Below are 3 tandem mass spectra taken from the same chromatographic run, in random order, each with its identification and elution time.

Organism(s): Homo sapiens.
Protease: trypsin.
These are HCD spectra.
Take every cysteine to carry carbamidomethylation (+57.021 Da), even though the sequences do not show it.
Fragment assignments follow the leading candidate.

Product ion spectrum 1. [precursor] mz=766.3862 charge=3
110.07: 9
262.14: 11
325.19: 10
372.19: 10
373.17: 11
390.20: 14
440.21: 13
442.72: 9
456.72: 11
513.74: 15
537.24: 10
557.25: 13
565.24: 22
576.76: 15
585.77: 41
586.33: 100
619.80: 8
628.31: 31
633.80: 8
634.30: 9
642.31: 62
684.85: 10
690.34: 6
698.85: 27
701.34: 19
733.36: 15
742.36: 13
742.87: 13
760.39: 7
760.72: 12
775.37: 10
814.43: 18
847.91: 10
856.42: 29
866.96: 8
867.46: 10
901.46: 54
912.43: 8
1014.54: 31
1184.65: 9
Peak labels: [(110.07, "immonium H"), (262.14, "y2"), (325.19, "internal-PVQ"), (372.19, "y3-H2O"), (373.17, "y3-NH3"), (390.20, "y3"), (440.21, "internal-DPVQ"), (442.72, "y8-NH3²⁺"), (456.72, "b8²⁺"), (513.74, "b9²⁺"), (537.24, "a5"), (557.25, "b10²⁺"), (565.24, "b5"), (576.76, "b11-H2O²⁺"), (585.77, "b11²⁺"), (633.80, "b12-NH3²⁺"), (634.30, "b12-NH3²⁺ M+1"), (642.31, "b12²⁺"), (684.85, "y13-NH3²⁺"), (690.34, "b13-NH3²⁺"), (698.85, "b13²⁺"), (701.34, "y6"), (733.36, "b14-H2O²⁺"), (742.36, "b14²⁺"), (742.87, "b14²⁺ M+1"), (760.39, "precursor-H2O³⁺"), (760.72, "precursor-NH3³⁺"), (775.37, "b7"), (814.43, "y7"), (847.91, "b16-NH3²⁺"), (856.42, "b16²⁺"), (866.96, "y16²⁺"), (867.46, "y16²⁺ M+1"), (901.46, "y8"), (912.43, "b8"), (1014.54, "y9"), (1184.65, "y11")]
Sequence: PSENHPLHNSGLLSLDPVQDK
P(correct): 0.99
RT: 44.6 min

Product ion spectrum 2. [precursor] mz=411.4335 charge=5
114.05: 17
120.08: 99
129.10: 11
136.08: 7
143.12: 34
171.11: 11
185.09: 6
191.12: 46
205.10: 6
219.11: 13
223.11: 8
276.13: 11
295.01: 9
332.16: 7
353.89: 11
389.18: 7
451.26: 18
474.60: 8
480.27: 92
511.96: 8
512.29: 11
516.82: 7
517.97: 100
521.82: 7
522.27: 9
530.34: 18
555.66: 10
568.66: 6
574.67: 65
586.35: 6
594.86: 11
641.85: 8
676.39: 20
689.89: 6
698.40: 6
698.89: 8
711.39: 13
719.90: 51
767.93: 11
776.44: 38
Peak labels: [(114.05, "b1"), (120.08, "immonium F"), (136.08, "immonium Y"), (143.12, "internal-GI-CO"), (171.11, "internal-GI"), (185.09, "b2"), (191.12, "internal-AF-CO"), (205.10, "internal-FG"), (219.11, "internal-AF"), (276.13, "internal-AFG"), (332.16, "b3"), (353.89, "y8³⁺"), (389.18, "b4"), (451.26, "y10³⁺"), (480.27, "y11³⁺"), (517.97, "y12³⁺"), (521.82, "y8-NH3²⁺"), (530.34, "y8²⁺"), (555.66, "y13³⁺"), (574.67, "y14³⁺"), (586.35, "y9-NH3²⁺"), (594.86, "y9²⁺"), (676.39, "y10²⁺"), (711.39, "y11-NH3²⁺"), (719.90, "y11²⁺"), (767.93, "y12-NH3²⁺"), (776.44, "y12²⁺")]
Sequence: [Acetyl]-AAFGILSYEHRPLKRPR
P(correct): 0.99
RT: 45.9 min

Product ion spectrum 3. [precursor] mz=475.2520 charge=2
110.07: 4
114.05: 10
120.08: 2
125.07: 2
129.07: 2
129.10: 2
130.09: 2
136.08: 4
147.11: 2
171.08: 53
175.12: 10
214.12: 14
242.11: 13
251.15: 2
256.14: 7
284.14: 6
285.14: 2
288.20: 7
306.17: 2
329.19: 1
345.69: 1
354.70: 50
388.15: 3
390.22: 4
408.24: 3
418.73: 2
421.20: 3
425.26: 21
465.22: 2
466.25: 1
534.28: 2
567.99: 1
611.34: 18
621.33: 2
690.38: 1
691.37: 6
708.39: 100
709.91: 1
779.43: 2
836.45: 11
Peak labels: [(110.07, "immonium H"), (114.05, "b1"), (129.07, "internal-GA"), (171.08, "b2"), (175.12, "y1"), (214.12, "a3"), (242.11, "b3"), (251.15, "internal-HL"), (256.14, "internal-PW-CO"), (284.14, "internal-PW"), (288.20, "y2"), (306.17, "y4²⁺"), (354.70, "y5²⁺"), (390.22, "y6²⁺"), (408.24, "y3-NH3"), (418.73, "y7²⁺"), (421.20, "internal-PWH"), (425.26, "y3"), (466.25, "precursor-H2O²⁺"), (534.28, "internal-PWHL"), (611.34, "y4"), (691.37, "y5-NH3"), (708.39, "y5"), (779.43, "y6"), (836.45, "y7")]
Sequence: [Acetyl]-AGAPWHLR
P(correct): 0.99
RT: 42.9 min